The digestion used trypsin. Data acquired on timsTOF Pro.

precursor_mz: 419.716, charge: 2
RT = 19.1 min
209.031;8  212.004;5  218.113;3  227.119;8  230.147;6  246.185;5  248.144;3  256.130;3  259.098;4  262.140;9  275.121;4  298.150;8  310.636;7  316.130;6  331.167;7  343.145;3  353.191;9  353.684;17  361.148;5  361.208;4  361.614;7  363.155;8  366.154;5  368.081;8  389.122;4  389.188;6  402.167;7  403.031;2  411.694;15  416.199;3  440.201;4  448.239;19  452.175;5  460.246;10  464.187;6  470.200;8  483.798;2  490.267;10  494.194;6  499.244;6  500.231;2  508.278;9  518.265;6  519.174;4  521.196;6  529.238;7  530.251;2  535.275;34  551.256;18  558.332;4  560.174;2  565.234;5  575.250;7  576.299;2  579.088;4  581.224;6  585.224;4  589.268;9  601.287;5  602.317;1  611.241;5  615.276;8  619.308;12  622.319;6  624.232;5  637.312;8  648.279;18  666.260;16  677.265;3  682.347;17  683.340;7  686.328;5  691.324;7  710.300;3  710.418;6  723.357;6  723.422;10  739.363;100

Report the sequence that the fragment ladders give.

At charge 2+, a precursor m/z of 419.716 gives a neutral mass of 837.417 Da.

The y ladder begins at 19.018 (water plus a proton) and is read from the C-terminus:
y2 262.140: +243.122 = a gap (could be D + K, or R + S, in either order)
y3 361.208: +99.068 = V
y4 448.239: +87.031 = S
y5 535.275: +87.036 = S
y6 682.347: +147.072 = F
y7 739.363: +57.016 = G
Step from the final y ion to the whole peptide (MH+): 99.06 = V

Putting the steps together: VGFSSV[gap 243.122]. This is not a full sequence.

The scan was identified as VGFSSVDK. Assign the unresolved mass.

243.122 Da is DK, whose residues add up to 243.122.
Calculated mass 837.423 Da; observed 837.417 Da.

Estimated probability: 0.99
Peak annotations:
y(7): 739.363
y(5): 535.275
y(4): 448.239
y(6): 682.347
y(2): 262.140
y(3): 361.208